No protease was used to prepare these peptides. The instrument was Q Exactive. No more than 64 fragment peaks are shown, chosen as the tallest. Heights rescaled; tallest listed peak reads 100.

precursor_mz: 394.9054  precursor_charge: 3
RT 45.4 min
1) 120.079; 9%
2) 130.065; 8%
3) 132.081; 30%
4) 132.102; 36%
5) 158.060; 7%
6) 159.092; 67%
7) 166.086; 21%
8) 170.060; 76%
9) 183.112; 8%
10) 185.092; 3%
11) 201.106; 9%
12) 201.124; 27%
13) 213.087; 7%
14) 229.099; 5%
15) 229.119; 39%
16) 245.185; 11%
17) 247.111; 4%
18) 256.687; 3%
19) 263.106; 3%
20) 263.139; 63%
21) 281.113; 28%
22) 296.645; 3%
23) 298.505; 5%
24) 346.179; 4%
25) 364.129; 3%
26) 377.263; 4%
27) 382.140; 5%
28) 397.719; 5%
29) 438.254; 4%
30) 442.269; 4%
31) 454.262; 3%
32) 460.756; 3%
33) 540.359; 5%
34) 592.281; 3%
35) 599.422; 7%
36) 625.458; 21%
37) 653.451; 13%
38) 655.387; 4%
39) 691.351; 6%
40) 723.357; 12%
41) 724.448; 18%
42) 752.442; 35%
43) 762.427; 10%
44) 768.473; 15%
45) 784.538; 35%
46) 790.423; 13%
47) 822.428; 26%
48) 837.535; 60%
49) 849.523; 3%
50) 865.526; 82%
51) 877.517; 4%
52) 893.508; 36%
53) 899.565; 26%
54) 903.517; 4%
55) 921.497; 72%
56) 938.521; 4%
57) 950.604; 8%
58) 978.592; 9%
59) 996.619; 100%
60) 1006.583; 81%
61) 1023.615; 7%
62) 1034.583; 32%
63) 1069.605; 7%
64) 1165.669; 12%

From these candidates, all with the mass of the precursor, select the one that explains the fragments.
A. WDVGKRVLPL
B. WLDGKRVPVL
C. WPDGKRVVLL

WPDGKRVVLL, labeled C. Compare the matched b and y ions: 2 for A, 3 for B and 7 for C.

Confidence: almost certain
Explained peaks: 132.102 (y1+), 245.185 (y2+), 599.422 (y5+), 784.538 (y7+), 899.565 (y8+), 996.619 (y9+), 938.521 (b8+), 723.357 (b6-NH3+), 822.428 (b7-NH3+), 921.497 (b8-NH3+), 460.756 (b8-H2O++), 1034.583 (b9-NH3+), 159.092 (immonium W)